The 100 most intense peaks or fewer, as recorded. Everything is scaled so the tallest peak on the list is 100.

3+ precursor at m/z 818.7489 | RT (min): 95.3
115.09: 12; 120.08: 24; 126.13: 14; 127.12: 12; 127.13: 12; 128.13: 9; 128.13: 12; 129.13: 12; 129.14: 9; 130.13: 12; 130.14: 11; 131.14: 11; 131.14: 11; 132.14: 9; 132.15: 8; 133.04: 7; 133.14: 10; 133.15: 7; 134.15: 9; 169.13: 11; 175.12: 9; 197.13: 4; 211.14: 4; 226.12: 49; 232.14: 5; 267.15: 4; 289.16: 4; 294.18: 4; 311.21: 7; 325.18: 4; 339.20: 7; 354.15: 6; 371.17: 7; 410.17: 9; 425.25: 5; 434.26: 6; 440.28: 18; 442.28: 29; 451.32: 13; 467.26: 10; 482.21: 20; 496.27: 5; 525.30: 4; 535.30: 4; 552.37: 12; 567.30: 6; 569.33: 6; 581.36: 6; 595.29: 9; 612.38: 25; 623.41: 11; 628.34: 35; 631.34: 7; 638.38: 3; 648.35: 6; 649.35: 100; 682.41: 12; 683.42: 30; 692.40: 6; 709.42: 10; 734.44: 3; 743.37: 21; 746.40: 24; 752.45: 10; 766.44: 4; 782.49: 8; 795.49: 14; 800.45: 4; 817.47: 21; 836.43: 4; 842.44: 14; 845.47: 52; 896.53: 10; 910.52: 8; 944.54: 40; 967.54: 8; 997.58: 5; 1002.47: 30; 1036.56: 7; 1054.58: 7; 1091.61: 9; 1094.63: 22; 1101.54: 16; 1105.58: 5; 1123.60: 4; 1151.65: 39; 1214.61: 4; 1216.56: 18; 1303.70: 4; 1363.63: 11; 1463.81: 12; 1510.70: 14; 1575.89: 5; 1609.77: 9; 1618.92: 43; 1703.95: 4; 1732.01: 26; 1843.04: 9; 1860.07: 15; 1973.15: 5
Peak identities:
m/z 120.08: immonium F
m/z 126.13: reporter
m/z 127.12: reporter
m/z 127.13: reporter
m/z 128.13: reporter
m/z 128.13: reporter
m/z 129.13: reporter
m/z 129.14: reporter
m/z 130.13: reporter
m/z 130.14: reporter
m/z 131.14: reporter
m/z 131.14: reporter
m/z 132.14: reporter
m/z 132.15: reporter
m/z 133.04: immonium C(cam)
m/z 133.14: reporter
m/z 133.15: reporter
m/z 134.15: reporter
m/z 169.13: int. PV-CO
m/z 175.12: y1
m/z 197.13: int. PV
m/z 211.14: int. PL
m/z 232.14: y2
m/z 410.17: int. FFD
m/z 425.25: y4-NH3
m/z 434.26: b1
m/z 442.28: y4
m/z 535.30: b2
m/z 628.34: y6
m/z 631.34: b3-H2O
m/z 649.35: b3
m/z 743.37: y7
m/z 746.40: b4
m/z 817.47: a5
m/z 842.44: y8
m/z 845.47: b5
m/z 944.54: b6
m/z 1002.47: y9
m/z 1091.61: b7
m/z 1101.54: y10
m/z 1216.56: y11
m/z 1363.63: y12
m/z 1510.70: y13
m/z 1609.77: y14
Interpretation: (+304.21)-ETNPVVFFDVC(+57.02)VDGEPLGR, 99%
PTMs: a TMTpro tag on the N-terminus and carbamidomethylation on C11
Formula: C103[13C]7H169N25[15N]2O34S
Monoisotopic mass: 2453.2222 Da
Mass error: +1.1 ppm
Share of listed intensity explained: 54%
Cleavages seen: 16 of 18
Measured neutral mass: 2453.225 Da
Order not shown by the fragments: G14-E15, P16-L17

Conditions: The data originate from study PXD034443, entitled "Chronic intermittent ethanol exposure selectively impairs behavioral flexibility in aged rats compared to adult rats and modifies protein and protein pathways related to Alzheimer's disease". Taxonomy: Rattus norvegicus. The sample: material: hippocampus; time: young adult (8 weeks old at start); tmt mix: ethanol gavage and water gavage rats; fraction: 20. Digestion enzyme: trypsin. These spectra were measured on Q Exactive HF.